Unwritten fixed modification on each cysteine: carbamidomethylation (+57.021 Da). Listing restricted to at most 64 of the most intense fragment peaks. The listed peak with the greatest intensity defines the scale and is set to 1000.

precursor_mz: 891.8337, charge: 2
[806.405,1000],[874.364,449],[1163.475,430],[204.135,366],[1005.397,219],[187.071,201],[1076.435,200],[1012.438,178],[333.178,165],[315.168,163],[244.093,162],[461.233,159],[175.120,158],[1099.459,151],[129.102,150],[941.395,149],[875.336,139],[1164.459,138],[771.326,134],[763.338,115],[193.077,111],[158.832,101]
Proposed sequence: ADGESCSASM(ox)M(ox)YQEGK
Confidence: high, 99%
PTMs: oxidation on M10 and oxidation on M11
Molecular formula: C68H107N19O31S3
Monoisotopic mass: 1781.6543 Da
Precursor error: -0.8 ppm
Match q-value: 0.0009
Species: Homo sapiens
Observed mass: 1781.653 Da
Order not fixed by the main ion series: A1-D2, E4-C6, S9-M10, M11-Y12, G15-K16
Identified fragments:
y(2)	204.14
y(3)	333.18
y(4)	461.23
y(6)	771.33
y(8)	1005.40
y(9)	1076.44
y(10)	1163.48
b(2)	187.07
b(3)	244.09
y(1)-H2O	129.10
y(3)-H2O	315.17
y(8)-CH4SO	941.40
y(9)-CH4SO	1012.44

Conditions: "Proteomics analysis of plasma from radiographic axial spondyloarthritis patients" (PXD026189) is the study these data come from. Source species: Homo sapiens. Experimental condition: material: depleted plasma; treatment: adalimumab; clinical group: axial spondyloarthritis, non-responder. The protease used was trypsin. Run on Q Exactive HF.